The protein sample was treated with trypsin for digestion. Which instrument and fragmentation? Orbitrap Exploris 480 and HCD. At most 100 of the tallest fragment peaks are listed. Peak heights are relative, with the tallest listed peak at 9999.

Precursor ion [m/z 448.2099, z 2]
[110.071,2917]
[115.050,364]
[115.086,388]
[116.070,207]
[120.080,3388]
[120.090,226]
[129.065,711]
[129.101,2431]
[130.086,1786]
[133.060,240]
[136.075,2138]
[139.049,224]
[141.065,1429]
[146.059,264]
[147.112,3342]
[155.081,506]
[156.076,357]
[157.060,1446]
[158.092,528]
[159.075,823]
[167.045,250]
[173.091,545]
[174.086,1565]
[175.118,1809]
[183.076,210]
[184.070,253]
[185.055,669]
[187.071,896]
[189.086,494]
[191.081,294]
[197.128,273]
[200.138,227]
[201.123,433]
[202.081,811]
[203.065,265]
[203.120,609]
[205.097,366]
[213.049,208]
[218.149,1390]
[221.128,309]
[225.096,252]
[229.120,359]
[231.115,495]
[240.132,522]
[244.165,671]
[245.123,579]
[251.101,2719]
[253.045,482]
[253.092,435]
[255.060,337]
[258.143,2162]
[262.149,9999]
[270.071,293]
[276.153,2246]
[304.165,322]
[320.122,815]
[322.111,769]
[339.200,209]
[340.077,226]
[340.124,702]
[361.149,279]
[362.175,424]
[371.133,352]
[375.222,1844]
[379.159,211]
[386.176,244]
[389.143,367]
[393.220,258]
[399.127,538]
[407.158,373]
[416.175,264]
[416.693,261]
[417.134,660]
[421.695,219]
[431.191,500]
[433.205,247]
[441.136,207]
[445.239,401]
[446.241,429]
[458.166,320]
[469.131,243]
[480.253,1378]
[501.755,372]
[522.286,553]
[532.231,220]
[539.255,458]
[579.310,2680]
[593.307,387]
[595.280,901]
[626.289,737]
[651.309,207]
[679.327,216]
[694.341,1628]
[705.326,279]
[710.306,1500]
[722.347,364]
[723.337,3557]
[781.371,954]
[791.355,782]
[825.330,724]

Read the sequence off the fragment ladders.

The precursor at m/z 448.2099, charge 2+, has a neutral mass of 894.405 Da.

y series read C-terminus first; origin at water plus a proton (19.018):
y1 147.112: +128.094 = K
y2 276.153: +129.041 = E
y3 375.222: +99.069 = V
y4 522.286: +147.064 = F
y5 579.310: +57.024 = G
y6 694.341: +115.031 = maybe D
y7 781.371: +87.030 = S
From the last y ion up to MH+: 114.04 = N

Putting the steps together: NS<115.031>GFVEK. This is not a full sequence.

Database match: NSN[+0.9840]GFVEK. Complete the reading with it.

N[+0.9840] weighs 115.027, for the gap of 115.031.
Its calculated mass is 894.408 Da, and the precursor gives 894.405.

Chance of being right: 0.99
Peaks accounted for:
120.080,Imm-F
129.101,y1-H2O
130.086,y1-NH3
147.112,y1
174.086,a2
184.070,b2-H2O
185.055,b2-NH3
202.081,b2
258.143,y2-H2O
276.153,y2
304.165,internal GFV
320.122,internal N[+0.9840]GF
375.222,y3
433.205,internal GFVE
522.286,y4
579.310,y5
694.341,y6
781.371,y7